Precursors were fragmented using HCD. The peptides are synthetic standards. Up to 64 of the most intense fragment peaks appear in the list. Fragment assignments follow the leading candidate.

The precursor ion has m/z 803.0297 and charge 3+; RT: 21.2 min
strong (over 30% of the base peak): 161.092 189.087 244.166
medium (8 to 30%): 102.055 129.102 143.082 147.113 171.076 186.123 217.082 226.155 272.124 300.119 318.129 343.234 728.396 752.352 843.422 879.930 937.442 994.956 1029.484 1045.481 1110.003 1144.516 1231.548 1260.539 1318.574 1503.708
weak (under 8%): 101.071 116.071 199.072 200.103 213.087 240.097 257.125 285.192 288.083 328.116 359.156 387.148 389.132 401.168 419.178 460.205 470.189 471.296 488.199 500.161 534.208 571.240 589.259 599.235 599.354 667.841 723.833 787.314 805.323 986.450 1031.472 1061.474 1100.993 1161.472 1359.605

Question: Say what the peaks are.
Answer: 147.113 (y1 +K) | 244.166 (y2 +P) | 343.234 (y3 +V) | 471.296 (y4 +Q) | 599.354 (y5 +Q) | 728.396 (y6 +E) | 843.422 (y7 +D) | 1029.484 (y9 +GE) | 1144.516 (y10 +D) | 1231.548 (y11 +S) | 1318.574 (y12 +S) | 723.833 (y13(2+) +K) | 1503.708 (y14 +G) | 752.352 (y14(2+)) | 879.930 (y17(2+) +GVV) | 937.442 (y18(2+) +D) | 994.956 (y19(2+) +D) | 1045.481 (y20(2+) +T) | 1110.003 (y21(2+) +E) | 189.087 (b2 +TS) | 318.129 (b3 +E) | 419.178 (b4 +T) | 534.208 (b5 +D) | 805.323 (b8 +DGV) | 129.102 (y1-H2O) | 226.155 (y2-H2O) | 986.450 (y19-NH3(2+)) | 1100.993 (y21-H2O(2+)) | 171.076 (b2-H2O) | 300.119 (b3-H2O) | 401.168 (b4-H2O) | 787.314 (b8-H2O) | 161.092 (a2) | 186.123 (internal-GK) | 199.072 (internal-SE-H2O) | 217.082 (internal-SE) | 257.125 (internal-QQ) | 272.124 (internal-DGV) | 285.192 (internal-VGK) | 288.083 (internal-DDG) | 387.148 (internal-DDGV) | 389.132 (internal-TDDG) | 101.071 (Q immonium) | 102.055 (E immonium)

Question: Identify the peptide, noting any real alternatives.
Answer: TSETDDGVVGKSSDGEDEQQVPK
Confidence: 99%
Close rivals: none in contention